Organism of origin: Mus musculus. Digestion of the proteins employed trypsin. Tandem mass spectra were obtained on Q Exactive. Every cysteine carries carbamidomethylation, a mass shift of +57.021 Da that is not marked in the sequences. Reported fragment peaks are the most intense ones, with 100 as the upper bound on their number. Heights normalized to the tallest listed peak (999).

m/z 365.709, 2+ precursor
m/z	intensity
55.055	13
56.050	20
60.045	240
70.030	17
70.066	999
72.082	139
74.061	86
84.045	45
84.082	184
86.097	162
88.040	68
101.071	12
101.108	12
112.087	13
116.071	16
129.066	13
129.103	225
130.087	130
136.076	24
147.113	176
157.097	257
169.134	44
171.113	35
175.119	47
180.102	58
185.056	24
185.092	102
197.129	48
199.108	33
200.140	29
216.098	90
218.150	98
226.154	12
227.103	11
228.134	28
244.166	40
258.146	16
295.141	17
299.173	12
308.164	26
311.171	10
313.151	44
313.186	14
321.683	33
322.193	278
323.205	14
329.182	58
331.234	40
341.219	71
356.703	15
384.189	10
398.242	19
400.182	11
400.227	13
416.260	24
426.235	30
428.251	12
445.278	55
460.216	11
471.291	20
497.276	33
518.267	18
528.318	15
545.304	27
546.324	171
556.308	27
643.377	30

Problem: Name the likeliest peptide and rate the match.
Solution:
1. SPTNLAK, 0.99

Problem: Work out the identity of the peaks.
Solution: [(60.045, "a1"), (70.066, "imm P"), (74.061, "imm T"), (84.082, "imm K-NH3"), (86.097, "imm L/I"), (101.108, "imm K"), (129.103, "y1-H2O"), (130.087, "y1-NH3"), (147.113, "y1"), (157.097, "a2"), (171.113, "int(PT-CO)"), (185.092, "b2"), (199.108, "int(PT)"), (200.140, "y2-H2O"), (216.098, "int(TN)"), (218.150, "y2"), (228.134, "int(NL)"), (258.146, "a3"), (295.141, "int(PTN-H2O)"), (299.173, "int(NLA)"), (311.171, "int(TNL-H2O)"), (313.151, "int(PTN)"), (313.186, "y6-H2O 2+"), (322.193, "y6 2+"), (329.182, "int(TNL)"), (331.234, "y3"), (356.703, "p-H2O 2+"), (400.182, "b4"), (426.235, "int(PTNL)"), (428.251, "y4-NH3"), (445.278, "y4"), (497.276, "int(PTNLA)"), (528.318, "y5-H2O"), (546.324, "y5"), (643.377, "y6")]

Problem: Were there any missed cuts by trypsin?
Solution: No site was missed.